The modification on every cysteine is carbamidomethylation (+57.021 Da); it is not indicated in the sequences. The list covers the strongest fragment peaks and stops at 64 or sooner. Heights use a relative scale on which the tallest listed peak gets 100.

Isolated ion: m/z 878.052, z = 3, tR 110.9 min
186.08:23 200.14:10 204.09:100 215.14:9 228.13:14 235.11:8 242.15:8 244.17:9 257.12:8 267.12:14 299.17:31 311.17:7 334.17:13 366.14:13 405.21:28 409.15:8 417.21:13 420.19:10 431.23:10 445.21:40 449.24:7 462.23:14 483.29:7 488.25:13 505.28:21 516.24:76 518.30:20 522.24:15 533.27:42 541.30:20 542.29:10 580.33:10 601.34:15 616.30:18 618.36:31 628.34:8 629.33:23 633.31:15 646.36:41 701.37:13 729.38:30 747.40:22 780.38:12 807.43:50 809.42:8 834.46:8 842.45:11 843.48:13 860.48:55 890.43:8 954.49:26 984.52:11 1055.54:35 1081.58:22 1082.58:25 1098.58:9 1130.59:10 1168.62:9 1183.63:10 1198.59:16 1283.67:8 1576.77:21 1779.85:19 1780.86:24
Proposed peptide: YMN(HexNAc2Hex4)LTFPDFTVTK isolated at M+1
Match confidence: fairly confident, 90%
Could also be: nothing close
Mods: an N-glycan of composition HexNAc2Hex4 on N3
Calculated mass: 2630.1344 Da
Matched intensity: 30%
Bonds covered: 4 of 12
Protein: Beta-hexosaminidase (NEMVEDRAFT_v1g237718, A7RET7)
Protein positions: 90-102
Organism: Nematostella vectensis
Measured neutral mass: 2631.134 Da (M+1 peak)
Assigned peaks:
186.08: HexNAc-H2O oxonium
204.09: HexNAc oxonium
267.12: a2
366.14: HexHexNAc oxonium
409.15: b3
449.24: FTVT internal
522.24: b4
807.43: y7
890.43: Y1 2+
954.49: y8
1055.54: y9
1168.62: y10
1576.77: Y0
1779.85: Y1
1780.86: Y1 isotope

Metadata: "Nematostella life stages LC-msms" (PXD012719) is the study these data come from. The analysed material came from Nematostella vectensis. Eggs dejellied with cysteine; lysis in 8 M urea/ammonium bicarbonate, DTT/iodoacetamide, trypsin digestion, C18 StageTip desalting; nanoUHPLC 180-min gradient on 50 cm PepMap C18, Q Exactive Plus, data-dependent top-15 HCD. Enzyme used for proteolysis: trypsin. Fragmentation: HCD.